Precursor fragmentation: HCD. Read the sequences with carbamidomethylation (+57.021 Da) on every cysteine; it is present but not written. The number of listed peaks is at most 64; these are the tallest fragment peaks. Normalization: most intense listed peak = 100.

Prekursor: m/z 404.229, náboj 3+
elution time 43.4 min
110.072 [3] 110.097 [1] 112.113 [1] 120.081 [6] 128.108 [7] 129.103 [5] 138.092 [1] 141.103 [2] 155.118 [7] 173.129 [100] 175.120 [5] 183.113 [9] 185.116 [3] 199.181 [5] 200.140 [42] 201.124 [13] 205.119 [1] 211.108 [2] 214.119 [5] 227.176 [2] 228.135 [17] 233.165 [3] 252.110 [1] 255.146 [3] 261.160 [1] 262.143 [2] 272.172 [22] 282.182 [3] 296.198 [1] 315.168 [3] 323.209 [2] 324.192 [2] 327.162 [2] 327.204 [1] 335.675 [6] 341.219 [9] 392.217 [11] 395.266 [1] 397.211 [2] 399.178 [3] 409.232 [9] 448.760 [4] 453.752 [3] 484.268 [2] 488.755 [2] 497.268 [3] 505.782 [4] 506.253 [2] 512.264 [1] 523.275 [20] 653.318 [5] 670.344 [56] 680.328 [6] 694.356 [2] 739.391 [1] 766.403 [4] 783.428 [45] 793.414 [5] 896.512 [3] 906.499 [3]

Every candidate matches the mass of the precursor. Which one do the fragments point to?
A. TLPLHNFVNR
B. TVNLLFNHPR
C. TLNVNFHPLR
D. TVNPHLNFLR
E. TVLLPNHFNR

The peptide is TVNLLFNHPR (B).

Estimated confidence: 0.99
Identified fragments:
ion	m/z
y1	175.120
y2	272.172
y3	409.232
y3(2+)	205.119
y4	523.275
y4(2+)	262.143
y5	670.344
y5(2+)	335.675
y6	783.428
y6(2+)	392.217
y7	896.512
y7(2+)	448.760
y8(2+)	505.782
b2	201.124
b3	315.168
y2-NH3	255.146
y4-NH3	506.253
y5-NH3	653.318
y5-NH3(2+)	327.162
y6-NH3	766.403
y8-NH3(2+)	497.268
b2-H2O	183.113
a2	173.129
int LL-CO	199.181
int NL-CO	200.140
int VN	214.119
int LL	227.176
int NL	228.135
int LF-CO	233.165
int NH	252.110
int LF	261.160
int VNL	327.204
int NLL	341.219
int FNH	399.178
int LFNH	512.264
imm(H)	110.072
imm(F)	120.081